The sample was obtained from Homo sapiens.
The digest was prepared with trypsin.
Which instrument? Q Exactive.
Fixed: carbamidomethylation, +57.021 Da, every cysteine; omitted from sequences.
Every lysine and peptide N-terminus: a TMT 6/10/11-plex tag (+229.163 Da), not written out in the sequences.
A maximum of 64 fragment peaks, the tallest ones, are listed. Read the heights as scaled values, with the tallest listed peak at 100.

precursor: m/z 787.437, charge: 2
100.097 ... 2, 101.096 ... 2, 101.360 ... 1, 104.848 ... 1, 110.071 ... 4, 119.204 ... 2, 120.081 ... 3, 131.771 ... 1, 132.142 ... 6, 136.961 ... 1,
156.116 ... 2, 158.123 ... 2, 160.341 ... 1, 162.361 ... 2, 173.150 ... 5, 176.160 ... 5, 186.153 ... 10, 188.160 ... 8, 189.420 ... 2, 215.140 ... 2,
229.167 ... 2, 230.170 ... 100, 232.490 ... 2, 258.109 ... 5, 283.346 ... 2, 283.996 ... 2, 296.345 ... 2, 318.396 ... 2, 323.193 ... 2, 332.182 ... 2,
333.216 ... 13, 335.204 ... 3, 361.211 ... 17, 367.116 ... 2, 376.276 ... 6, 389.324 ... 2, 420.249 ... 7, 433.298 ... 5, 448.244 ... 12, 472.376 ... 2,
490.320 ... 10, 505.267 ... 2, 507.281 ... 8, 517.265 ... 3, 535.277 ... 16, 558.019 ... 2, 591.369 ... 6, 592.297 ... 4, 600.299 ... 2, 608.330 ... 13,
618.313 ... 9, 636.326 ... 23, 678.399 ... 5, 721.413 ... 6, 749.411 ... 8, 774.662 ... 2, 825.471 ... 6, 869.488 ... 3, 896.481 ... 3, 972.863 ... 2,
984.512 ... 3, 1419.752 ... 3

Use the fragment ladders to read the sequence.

The neutral mass of the precursor (m/z 787.437, 2+) is 1572.859 Da.

The y ions, taken from the C-terminus, build up from water plus a proton (19.018):
y1 376.276: +357.258 = K(+229.16)
y2 433.298: +57.022 = G
y3 490.320: +57.022 = G
y4 591.369: +101.049 = T
y5 678.399: +87.030 = S
y6 825.471: +147.072 = F
End of the y ladder to MH+: 748.40 = a gap (residues unknown)

b series, read from the N-terminus, beginning at a proton (1.007):
b1 361.211: +360.204 = M with the terminal +229.16
b2 448.244: +87.033 = S
b3 535.277: +87.033 = S
b4 636.326: +101.049 = T
b5 749.411: +113.085 = L/I
b6 896.481: +147.070 = F

So the match is MSSTIFSTGGK, and its mass works out to 1572.859 Da. The steps do not tell L from I, so the letters chosen there are not shown by the ladders.

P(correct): 0.99
Interpreted peaks: 376.276 -> y1 | 433.298 -> y2 | 490.320 -> y3 | 591.369 -> y4 | 678.399 -> y5 | 825.471 -> y6 | 361.211 -> b1 | 448.244 -> b2 | 535.277 -> b3 | 636.326 -> b4 | 749.411 -> b5 | 896.481 -> b6 | 517.265 -> b3-H2O | 618.313 -> b4-H2O | 333.216 -> a1 | 420.249 -> a2 | 507.281 -> a3 | 608.330 -> a4 | 721.413 -> a5 | 215.140 -> internal TI | 120.081 -> imm F | 230.170 -> intact tag